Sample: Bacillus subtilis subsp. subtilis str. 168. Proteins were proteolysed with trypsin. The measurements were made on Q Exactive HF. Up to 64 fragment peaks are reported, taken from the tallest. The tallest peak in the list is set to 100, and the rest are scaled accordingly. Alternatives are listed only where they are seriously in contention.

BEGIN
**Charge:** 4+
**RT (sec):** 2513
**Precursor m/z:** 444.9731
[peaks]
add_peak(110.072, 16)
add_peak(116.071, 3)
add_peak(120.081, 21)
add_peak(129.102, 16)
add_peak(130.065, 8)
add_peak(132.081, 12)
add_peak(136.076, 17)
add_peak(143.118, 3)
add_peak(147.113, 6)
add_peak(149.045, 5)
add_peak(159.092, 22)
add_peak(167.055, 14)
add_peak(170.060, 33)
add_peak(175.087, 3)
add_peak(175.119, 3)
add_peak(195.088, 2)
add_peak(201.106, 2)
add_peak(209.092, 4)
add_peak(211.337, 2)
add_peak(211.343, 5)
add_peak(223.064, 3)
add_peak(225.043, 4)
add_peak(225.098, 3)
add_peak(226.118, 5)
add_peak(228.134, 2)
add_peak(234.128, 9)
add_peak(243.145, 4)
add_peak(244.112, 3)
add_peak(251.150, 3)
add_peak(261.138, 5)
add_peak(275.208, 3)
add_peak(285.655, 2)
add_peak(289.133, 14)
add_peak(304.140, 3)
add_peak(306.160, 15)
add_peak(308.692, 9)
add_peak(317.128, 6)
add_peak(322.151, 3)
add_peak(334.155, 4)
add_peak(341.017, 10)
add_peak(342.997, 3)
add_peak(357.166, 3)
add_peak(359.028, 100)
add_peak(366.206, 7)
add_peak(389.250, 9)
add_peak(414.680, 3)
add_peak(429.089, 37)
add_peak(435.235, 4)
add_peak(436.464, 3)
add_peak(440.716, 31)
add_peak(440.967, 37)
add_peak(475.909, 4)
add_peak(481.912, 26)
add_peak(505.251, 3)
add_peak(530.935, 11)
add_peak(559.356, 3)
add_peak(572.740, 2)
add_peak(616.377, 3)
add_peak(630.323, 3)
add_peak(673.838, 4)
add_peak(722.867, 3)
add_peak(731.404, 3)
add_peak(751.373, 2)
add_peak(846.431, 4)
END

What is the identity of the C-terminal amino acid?
Lysine, i.e. K.

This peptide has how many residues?
A total of 15 residues.

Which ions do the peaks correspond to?
147.113 y1 +K
275.208 y2 +K
389.250 y3 +N
559.356 y5 +GI
616.377 y6 +G
308.692 y6++
731.404 y7 +D
366.206 y7++
846.431 y8 +D
505.251 y9++ +Y
630.323 y11++ +HL
673.838 y12++ +S
481.912 y13+++ +P
530.935 y14+++ +F
334.155 b2 +WF
129.102 y1-H2O
306.160 a2
440.716 precursor-NH3++++
228.134 internal GGI
304.140 internal PSH-H2O
322.151 internal PSH
435.235 internal PSHL
110.072 immonium H
120.081 immonium F
136.076 immonium Y
159.092 immonium W
440.967 precursor-NH3++++ iso1

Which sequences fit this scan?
{"WFPSHLYDDGGINKK": 0.99}

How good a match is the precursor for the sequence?
By calculation the m/z is 444.9731, which means an error of +0.1 ppm.